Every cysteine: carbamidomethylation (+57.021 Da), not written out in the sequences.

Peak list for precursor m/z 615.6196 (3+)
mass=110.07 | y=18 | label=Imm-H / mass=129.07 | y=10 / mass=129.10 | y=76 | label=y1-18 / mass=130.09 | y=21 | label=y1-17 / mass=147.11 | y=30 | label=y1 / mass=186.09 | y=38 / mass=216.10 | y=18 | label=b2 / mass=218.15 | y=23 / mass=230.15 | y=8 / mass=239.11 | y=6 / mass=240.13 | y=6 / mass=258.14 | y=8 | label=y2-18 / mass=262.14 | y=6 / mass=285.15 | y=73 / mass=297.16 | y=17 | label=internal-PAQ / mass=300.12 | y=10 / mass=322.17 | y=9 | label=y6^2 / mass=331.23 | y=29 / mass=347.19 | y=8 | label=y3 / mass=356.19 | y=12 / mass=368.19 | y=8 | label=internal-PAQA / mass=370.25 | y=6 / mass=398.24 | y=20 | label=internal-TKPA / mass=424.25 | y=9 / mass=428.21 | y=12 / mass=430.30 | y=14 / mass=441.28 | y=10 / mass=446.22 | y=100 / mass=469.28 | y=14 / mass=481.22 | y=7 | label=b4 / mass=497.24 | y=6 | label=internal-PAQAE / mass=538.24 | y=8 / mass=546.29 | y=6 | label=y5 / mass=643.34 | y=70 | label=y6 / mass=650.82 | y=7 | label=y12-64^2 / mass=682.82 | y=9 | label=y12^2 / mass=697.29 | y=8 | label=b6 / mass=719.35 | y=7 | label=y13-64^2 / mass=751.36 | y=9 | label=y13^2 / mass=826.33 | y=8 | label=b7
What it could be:
- TNQHTDEM(+15.99)TKPAQAEK [99%]
Error: -0.0 ppm; Explained intensity: 48%; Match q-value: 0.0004; Cleavage: one end was not made by the enzyme; Residues the ladder does not order: T1-N2, T5-D6, M8-K10, A12-Q13, A14-E15

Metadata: Cleaved with trypsin. Instrument used: Q Exactive. Fragmentation used: HCD.